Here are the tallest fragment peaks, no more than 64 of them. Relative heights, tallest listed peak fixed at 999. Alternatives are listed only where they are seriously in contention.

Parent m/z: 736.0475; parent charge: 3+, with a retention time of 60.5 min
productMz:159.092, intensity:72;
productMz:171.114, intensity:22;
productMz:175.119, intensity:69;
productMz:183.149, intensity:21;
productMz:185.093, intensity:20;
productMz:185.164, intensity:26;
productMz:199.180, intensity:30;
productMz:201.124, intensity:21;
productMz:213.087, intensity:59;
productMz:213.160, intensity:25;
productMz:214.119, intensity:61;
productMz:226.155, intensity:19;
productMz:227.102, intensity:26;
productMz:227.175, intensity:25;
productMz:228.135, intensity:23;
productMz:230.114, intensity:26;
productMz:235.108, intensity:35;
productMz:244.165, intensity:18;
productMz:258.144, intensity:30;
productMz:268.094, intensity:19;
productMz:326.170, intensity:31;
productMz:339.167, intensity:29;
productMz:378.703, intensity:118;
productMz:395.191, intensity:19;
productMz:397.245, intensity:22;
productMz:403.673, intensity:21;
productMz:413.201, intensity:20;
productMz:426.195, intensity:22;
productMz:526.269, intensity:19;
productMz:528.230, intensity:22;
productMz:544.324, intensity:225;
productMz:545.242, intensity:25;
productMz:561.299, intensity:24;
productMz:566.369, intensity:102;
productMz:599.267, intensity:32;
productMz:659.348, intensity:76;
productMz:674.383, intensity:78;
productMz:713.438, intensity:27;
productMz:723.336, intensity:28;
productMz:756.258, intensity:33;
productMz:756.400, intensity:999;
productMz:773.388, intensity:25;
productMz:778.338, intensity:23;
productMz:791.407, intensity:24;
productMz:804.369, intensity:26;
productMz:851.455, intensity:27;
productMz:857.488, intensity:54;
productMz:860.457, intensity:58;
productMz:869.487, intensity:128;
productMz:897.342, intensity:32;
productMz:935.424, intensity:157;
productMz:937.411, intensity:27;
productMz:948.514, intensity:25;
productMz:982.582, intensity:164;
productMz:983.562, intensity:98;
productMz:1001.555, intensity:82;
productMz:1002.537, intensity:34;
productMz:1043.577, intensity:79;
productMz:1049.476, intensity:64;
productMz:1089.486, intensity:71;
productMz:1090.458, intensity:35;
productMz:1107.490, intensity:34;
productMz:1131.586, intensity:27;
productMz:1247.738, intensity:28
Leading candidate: VNSFC[Carbamidomethyl]TIDSTVLLPDVNVGR
Reliability: probable
Modified residues: carbamidomethylation on C5; Calculated monoisotopic mass: 2205.1100 Da; Explained intensity: 52%; Bonds covered: 7 of 19; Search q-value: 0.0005; Precursor neutral mass: 2205.121 Da
Peaks accounted for: y1 175.119 | PD-CO internal 185.093 | VL-CO internal 185.164 | LL-CO internal 199.180 | TV internal 201.124 | PD internal 213.087 | VL internal 213.160 | b2 214.119 | LL internal 227.175 | SF internal 235.108 | LPD internal 326.170 | y7 2+ 378.703 | PDVN internal 426.195 | y5 544.324 | y6 659.348 | y7 756.400 | b7-H2O 804.369 | y8 869.487 | b8 937.411 | b10-H2O 1107.490

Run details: The proteins underwent trypsin digestion. Data were collected with HCD fragmentation on Q Exactive HF.